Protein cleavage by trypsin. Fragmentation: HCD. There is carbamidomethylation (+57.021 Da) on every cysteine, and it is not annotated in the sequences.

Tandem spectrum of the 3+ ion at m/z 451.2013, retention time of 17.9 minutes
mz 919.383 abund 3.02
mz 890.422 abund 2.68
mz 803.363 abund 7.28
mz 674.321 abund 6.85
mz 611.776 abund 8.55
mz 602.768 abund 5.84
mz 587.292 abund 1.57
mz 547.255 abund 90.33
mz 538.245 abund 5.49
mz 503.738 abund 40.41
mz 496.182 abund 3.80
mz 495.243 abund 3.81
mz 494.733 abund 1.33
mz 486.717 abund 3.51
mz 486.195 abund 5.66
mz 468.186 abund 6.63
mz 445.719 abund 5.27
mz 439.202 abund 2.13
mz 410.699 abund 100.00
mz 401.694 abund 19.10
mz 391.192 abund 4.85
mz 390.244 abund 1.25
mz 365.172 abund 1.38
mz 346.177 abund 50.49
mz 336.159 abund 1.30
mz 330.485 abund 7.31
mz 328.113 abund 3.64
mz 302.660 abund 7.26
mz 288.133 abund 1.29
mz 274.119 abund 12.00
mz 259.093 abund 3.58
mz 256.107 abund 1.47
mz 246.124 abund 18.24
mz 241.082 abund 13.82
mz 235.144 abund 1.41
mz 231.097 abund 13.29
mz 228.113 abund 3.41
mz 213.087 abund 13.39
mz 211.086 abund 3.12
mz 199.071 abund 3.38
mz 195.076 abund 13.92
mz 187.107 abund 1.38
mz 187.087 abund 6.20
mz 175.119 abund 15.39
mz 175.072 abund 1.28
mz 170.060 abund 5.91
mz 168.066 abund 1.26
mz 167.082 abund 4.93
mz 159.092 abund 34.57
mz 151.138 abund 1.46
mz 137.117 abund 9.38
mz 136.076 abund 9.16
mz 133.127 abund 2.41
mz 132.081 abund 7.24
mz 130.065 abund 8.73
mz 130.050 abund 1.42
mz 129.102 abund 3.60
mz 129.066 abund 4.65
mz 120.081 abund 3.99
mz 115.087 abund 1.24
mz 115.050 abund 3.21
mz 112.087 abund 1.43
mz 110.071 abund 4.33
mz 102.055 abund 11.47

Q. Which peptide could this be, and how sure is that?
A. EESWESGRSER
Estimated confidence: 99%
Also possible: none close

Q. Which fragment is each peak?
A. 410.699 y7^2, 547.255 y9^2, 346.177 y6^2, 503.738 y8^2, 159.092 imm. W, 401.694 y7-H2O^2, 246.124 SW-CO internal, 175.119 y1, 241.082 b2-H2O, 231.097 a2, 274.119 SW internal, 102.055 a1, 611.776 y10^2, 803.363 y7-NH3, 302.660 y5^2, 674.321 y6-NH3, 602.768 y10-H2O^2, 538.245 y9-H2O^2, 391.192 y3, 328.113 b3-H2O, 259.093 b2, 587.292 y5-NH3, 256.107 SW-H2O internal, 112.087 imm. R-NH3, 365.172 y9^3, 494.733 y8-H2O^2, 336.159 y8^3